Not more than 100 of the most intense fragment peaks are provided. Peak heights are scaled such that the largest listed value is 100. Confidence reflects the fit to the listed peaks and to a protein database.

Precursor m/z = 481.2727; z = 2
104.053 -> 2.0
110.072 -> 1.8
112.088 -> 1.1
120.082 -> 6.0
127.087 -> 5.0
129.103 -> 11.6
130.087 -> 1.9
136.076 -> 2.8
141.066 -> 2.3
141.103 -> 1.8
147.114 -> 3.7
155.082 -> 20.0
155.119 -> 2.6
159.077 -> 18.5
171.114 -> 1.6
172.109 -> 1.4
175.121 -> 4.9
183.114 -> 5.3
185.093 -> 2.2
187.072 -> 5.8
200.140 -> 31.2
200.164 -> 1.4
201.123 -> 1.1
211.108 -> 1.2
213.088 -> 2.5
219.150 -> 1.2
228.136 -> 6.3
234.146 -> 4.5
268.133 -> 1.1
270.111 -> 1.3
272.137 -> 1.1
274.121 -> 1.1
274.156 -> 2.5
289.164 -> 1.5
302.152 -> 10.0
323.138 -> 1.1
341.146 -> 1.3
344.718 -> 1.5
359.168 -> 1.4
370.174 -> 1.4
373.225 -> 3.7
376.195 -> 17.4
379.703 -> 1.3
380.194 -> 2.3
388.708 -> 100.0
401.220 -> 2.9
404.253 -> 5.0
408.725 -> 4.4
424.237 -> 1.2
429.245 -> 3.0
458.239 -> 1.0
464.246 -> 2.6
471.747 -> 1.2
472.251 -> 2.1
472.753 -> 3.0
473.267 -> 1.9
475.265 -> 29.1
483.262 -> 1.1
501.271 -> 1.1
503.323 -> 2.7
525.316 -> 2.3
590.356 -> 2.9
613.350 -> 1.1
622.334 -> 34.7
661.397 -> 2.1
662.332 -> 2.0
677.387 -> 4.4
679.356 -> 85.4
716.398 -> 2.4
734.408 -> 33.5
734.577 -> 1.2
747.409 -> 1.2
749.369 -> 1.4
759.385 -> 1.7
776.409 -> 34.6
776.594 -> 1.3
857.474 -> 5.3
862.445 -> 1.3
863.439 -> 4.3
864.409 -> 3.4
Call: NLGSSVGISK, 0.98
PTMs: none
Monoisotopic mass: 960.5240 Da
Error: +7.1 ppm
Matched intensity: 19%
Cleavage: one end was not made by the enzyme
Residues the ladder does not order: N1-L2, G7-I8
Annotation: 147.114 = y(1); 234.146 = y(2); 404.253 = y(4); 503.323 = y(5); 590.356 = y(6); 677.387 = y(7); 734.408 = y(8); 228.136 = b(2); 129.103 = y(1)-H2O; 130.087 = y(1)-NH3; 716.398 = y(8)-H2O; 211.108 = b(2)-NH3; 268.133 = b(3)-NH3; 200.140 = a(2)

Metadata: Derived from Desulfofundulus sp. TPOSR. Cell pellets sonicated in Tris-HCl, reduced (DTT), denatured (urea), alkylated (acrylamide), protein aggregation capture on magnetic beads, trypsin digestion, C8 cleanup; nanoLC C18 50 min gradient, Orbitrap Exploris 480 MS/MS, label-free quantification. Sample details: strain: TPOSR (DSM 110707); genome: GCF_011393055.1; material: cells; time: mid-exponential phase. The proteins were cleaved with trypsin. Peptides were fragmented with HCD and the spectra were recorded on Orbitrap Exploris 480.